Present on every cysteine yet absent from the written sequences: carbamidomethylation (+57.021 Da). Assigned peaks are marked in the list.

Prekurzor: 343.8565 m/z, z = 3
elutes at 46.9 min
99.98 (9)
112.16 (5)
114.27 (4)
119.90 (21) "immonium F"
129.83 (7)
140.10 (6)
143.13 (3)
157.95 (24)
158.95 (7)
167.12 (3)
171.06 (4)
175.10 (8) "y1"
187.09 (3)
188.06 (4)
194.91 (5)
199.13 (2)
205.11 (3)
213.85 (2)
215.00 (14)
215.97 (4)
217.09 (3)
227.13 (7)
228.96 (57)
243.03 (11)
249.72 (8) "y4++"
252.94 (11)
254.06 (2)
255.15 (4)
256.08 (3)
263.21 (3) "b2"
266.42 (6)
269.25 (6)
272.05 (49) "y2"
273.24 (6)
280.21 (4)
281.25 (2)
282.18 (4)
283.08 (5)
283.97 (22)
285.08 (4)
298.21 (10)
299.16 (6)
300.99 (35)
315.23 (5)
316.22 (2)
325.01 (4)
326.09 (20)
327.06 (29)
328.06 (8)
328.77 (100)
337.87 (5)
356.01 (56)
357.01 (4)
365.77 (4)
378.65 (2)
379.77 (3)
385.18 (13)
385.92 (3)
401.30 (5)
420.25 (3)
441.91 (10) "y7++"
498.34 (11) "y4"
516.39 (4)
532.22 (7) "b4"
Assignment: FDRLPEPR (almost certain)
Modified residues: none
Calculated monoisotopic mass: 1028.5403 Da
Precursor mass error: +7.1 ppm
Explained intensity: 16%
Residues whose order the peaks leave open: R3-L4, P5-E6

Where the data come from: This sample is of Escherichia coli origin. Recorded for this sample: material: cells. Enzyme: trypsin. Precursors were fragmented using CID; instrument: LTQ Orbitrap Elite. Fragments were measured at unit resolution, so match them within 0.5 m/z.